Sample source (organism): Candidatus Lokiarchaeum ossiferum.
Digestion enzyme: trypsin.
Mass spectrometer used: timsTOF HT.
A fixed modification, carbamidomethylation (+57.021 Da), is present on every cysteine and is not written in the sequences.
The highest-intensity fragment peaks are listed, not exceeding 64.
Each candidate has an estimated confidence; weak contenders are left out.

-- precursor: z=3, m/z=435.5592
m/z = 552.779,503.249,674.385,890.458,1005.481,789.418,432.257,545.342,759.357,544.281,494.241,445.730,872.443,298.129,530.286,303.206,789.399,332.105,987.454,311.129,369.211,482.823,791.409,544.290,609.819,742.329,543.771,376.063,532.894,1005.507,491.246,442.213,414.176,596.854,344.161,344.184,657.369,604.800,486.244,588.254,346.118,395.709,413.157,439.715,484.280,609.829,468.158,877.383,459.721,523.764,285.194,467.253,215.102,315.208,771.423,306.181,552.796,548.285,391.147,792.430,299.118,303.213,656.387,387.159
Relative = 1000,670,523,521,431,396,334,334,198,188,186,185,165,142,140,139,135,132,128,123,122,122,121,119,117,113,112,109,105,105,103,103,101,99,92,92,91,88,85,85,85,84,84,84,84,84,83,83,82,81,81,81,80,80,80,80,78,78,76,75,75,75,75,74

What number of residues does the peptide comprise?
Residues: 11.

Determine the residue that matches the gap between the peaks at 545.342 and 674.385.
The gap is 129.043, which matches glutamate (E), residue mass 129.043.

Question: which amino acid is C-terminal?
Lysine [K].

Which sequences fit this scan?
1. SIVDTDELERK [99%]

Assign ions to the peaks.
* 215.102 = int(VD)
* 303.213 = y2
* 432.257 = y3
* 445.730 = y7++
* 494.241 = y8-H2O++
* 503.249 = y8++
* 543.771 = y9-H2O++
* 545.342 = y4
* 552.779 = y9++
* 657.369 = y5-NH3
* 674.385 = y5
* 742.329 = b7-H2O
* 789.418 = y6
* 872.443 = y7-H2O
* 890.458 = y7
* 1005.481 = y8